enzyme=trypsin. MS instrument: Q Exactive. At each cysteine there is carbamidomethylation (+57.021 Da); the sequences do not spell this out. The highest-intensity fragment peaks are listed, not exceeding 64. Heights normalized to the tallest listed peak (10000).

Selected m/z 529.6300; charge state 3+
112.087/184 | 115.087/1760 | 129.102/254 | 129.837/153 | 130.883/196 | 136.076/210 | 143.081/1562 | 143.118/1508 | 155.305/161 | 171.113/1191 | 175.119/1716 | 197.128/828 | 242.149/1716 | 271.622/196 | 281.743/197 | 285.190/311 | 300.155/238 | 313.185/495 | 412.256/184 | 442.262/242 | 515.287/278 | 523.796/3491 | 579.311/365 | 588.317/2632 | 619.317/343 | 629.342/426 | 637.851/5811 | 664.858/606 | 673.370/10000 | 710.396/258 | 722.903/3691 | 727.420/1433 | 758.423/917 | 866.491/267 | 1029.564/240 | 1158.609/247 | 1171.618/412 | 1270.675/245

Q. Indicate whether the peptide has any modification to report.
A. None.

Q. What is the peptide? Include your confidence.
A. AAVAVEYRPAQQKR, probability 99%

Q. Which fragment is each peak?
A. 673.370: y11++; 637.851: y10++; 722.903: y12++; 523.796: y8++; 588.317: y9++; 115.087: a2+; 175.119: y1+; 242.149: b3+; 143.081: b2+; 143.118: int(AV-CO); 727.420: y6+; 171.113: int(AV); 758.423: y13++; 664.858: y11-NH3++; 313.185: b4+; 629.342: y10-NH3++; 579.311: y9-H2O++; 285.190: a4+; 515.287: y8-NH3++; 866.491: y7-NH3+; 710.396: y6-NH3+; 1158.609: y9-NH3+; 442.262: y7++; 1029.564: y8-NH3+; 300.155: int(AVE); 136.076: imm Y; 112.087: imm R-NH3; 412.256: b5+

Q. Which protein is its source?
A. Uncharacterized protein (C4B63_31g175, A0A2V2VD51, Trypanosoma cruzi), residues 35 to 48; it is shared, with other genes numbering 2.

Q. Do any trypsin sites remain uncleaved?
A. The number of missed sites is 1: after K13.

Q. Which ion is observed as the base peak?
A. The peak at m/z 673.370 comes from y11++, that is, the last 11 residues (AVEYRPAQQKR), charge 2+.